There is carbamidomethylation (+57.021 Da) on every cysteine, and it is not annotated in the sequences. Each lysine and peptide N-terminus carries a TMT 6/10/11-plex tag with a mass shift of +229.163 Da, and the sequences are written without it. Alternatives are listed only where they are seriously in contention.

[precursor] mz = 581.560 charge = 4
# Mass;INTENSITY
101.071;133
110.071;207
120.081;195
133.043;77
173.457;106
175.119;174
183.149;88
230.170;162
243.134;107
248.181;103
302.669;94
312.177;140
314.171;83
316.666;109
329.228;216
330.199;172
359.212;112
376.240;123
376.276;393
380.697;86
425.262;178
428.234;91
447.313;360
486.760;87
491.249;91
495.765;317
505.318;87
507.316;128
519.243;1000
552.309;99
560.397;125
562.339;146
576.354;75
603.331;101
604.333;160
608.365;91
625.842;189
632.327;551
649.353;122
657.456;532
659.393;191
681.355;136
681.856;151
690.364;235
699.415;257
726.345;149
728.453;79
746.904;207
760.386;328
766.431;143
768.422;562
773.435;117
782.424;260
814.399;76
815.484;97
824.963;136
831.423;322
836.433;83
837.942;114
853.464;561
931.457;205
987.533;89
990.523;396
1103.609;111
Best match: ECLQALEFLHSNQVIHR, probability 0.99
Modified residues: only the fixed ones
Chemical formula: C99[13C]4H164N29[15N]O29S
Calculated mass: 2322.2106 Da
Intensity explained: 57%
Protein: Serine/threonine-protein kinase PAK 1 (PAK1, Q13153)
Protein positions: 372-388
Species: Homo sapiens
What each peak is: 519.24 is b2 | 853.46 is y7 | 632.33 is b3 | 990.52 is y8 | 760.39 is b4 | 831.42 is b5 | 495.77 is y8++ | 782.42 is y13++ | 690.36 is y11++ | 746.90 is y12++ | 110.07 is immonium H | 120.08 is immonium F | 625.84 is y10++ | 425.26 is y3 | 175.12 is y1 | 230.17 is cleaved tag | 604.33 is a3 | 681.86 is y11-H2O++ 13C | 766.43 is y6 | 312.18 is y2 | 681.36 is y11-H2O++ | 101.07 is immonium Q | 837.94 is y14-NH3++ | 359.21 is b1 | 1103.61 is y9 | 243.13 is internal-LE | 552.31 is y9++ | 491.25 is a2 | 486.76 is y8-H2O++ | 314.17 is internal-ALE | 133.04 is immonium C(cam) | 814.40 is b5-NH3

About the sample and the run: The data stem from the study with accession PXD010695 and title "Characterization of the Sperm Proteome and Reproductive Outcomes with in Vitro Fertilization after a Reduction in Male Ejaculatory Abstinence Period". The sample under study is from Homo sapiens. Experimental condition: material: sperm from semen; clinical group: normal. Protease: trypsin. The instrument was Orbitrap Fusion, and the fragmentation method was HCD.